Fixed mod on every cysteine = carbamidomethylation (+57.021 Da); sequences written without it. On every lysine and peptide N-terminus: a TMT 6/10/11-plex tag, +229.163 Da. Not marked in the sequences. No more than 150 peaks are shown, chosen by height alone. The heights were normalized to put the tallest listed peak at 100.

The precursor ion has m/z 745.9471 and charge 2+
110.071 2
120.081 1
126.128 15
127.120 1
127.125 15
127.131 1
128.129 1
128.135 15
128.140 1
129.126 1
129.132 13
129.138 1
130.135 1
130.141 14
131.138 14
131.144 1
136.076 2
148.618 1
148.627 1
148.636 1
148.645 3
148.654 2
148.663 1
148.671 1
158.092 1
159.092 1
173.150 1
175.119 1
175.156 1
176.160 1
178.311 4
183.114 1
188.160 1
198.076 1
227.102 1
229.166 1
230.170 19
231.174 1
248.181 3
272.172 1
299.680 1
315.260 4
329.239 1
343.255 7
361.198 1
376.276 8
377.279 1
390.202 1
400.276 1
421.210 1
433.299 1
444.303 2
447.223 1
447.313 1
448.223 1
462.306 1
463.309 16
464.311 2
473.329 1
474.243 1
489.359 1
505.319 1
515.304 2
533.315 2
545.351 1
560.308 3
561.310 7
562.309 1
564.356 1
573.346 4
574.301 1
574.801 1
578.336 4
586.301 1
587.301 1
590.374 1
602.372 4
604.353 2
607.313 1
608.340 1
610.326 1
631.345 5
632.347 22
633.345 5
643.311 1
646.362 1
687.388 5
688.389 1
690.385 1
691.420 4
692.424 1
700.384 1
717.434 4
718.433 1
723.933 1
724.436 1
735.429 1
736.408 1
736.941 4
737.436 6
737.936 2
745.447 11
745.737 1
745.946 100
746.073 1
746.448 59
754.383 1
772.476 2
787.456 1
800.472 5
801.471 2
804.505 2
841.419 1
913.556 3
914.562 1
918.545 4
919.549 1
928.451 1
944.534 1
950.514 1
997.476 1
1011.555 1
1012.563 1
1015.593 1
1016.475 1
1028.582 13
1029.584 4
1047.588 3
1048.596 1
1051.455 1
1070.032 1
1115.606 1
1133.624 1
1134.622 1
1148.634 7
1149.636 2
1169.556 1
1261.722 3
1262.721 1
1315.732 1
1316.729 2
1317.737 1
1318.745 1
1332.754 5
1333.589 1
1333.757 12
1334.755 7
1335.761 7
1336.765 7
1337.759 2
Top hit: LTENLLDSK
Match confidence: 99%
Alternative assignments: none
Modified residues: only the fixed ones; Chemical formula: C60[13C]8H117N13[15N]2O21; Mass error: +2.6 ppm; Intensity explained: 70%; Residues the ladder does not order: none
Fragment annotation:
745.946,precursor++
746.448,precursor++ isotope
230.170,tag ion
463.309,y_2+
128.135,reporter ion
126.128,reporter ion
127.125,reporter ion
130.141,reporter ion
131.138,reporter ion
1028.582,b_7+
129.132,reporter ion
376.276,y_1+
561.310,y_3-NH3+
1148.634,y_8+
343.255,b_1+
737.436,precursor-NH3++
800.472,b_5+
687.388,b_4+
691.420,y_4+
578.336,y_3+
315.260,a_1+
1029.584,b_7+ isotope
736.941,precursor-H2O++
918.545,y_6+
573.346,b_3+
913.556,b_6+
1047.588,y_7+
444.303,b_2+
1149.636,y_8+ isotope
804.505,y_5+
464.311,y_2+ isotope
772.476,a_5+
801.471,b_5+ isotope
737.936,precursor-NH3++ isotope
128.129,reporter ion
562.309,y_3-NH3+ isotope
231.174,tag ion isotope
130.135,reporter ion
127.131,reporter ion
129.138,reporter ion
1115.606,b_8+
919.549,y_6+ isotope
545.351,a_3+
688.389,b_4+ isotope
692.424,y_4+ isotope
377.279,y_1+ isotope
1011.555,b_7-NH3+
131.144,reporter ion
1048.596,y_7+ isotope
914.562,b_6+ isotope
129.126,reporter ion
128.140,reporter ion
127.120,reporter ion
1012.563,b_7-NH3+ isotope

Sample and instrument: Sample origin: Arabidopsis thaliana. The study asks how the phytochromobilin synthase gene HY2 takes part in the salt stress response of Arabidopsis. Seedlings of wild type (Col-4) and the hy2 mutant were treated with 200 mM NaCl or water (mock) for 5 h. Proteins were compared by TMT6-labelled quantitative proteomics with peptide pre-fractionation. Conditions of this sample: strain: Col-4; material: seedlings; genotype: wild type; medium: half-strength Murashige and Skoog, 1% sucrose, agar; fraction: 5. The sample was digested using trypsin. Data were collected with HCD fragmentation on Orbitrap Fusion Lumos.